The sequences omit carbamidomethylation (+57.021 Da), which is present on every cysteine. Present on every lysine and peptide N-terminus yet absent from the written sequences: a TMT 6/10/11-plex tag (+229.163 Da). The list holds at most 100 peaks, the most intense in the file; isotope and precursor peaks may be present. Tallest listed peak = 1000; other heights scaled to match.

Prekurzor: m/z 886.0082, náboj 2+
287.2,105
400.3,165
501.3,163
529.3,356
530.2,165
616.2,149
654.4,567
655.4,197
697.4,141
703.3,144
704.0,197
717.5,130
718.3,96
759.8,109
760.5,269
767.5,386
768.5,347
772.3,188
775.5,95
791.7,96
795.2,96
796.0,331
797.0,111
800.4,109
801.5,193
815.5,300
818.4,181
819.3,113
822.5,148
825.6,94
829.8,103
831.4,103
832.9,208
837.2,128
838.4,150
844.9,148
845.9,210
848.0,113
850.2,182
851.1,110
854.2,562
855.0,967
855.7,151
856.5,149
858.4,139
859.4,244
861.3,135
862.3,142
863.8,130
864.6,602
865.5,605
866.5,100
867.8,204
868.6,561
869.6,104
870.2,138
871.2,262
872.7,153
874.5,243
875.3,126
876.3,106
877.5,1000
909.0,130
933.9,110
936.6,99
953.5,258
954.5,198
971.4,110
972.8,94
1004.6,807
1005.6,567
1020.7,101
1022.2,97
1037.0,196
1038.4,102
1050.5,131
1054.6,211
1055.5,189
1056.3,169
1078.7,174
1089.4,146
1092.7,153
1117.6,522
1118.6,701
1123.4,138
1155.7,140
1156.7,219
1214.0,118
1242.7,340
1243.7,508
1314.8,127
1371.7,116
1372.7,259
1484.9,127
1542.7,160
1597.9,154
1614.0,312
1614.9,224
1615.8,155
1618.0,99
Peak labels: 654.4 y_6; 767.5 y_7 +I; 953.5 y_9 +GE; 1054.6 y_10 +T; 1155.7 y_11 +T; 1242.7 y_12 +S; 1371.7 y_13 +E; 1484.9 y_14 +L; 287.2 b_1 +G; 400.3 b_2 +L; 529.3 b_3 +E; 616.2 b_4 +S; 717.5 b_5 +T; 818.4 b_6 +T; 1004.6 b_8 +GE; 1117.6 b_9 +I; 936.6 y_9-17; 800.4 b_6-18; 501.3 a_3; 530.2 b_3 M+1; 655.4 y_6 M+1; 819.3 b_6 M+1; 954.5 y_9 M+1; 1005.6 b_8 M+1
Sequence: GLESTTGEIPVVAIR (very high, 99%)
Molecular formula: C75[13C]4H136N19[15N]O25
Theoretical neutral mass: 1770.0090 Da
Mass error: -4.0 ppm
Share of listed intensity explained: 27%
Cleavages seen: 8 of 14
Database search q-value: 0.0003
Protein's organism: Rattus norvegicus
Observed mass: 1770.002 Da
Order not fixed by the main ion series: G7-E8, P10-R15

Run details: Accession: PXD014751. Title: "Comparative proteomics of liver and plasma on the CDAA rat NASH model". Species: Rattus norvegicus. Sample details: strain: Han Wistar (RjHan:WI); time: 12 weeks on diet; diet: CDAA and CSAA animals mixed in one TMT plex. The proteins were cleaved with trypsin. The spectra come from Orbitrap Fusion Lumos, and fragmentation was by CID. The fragment scans are low resolution (about ±0.5 m/z).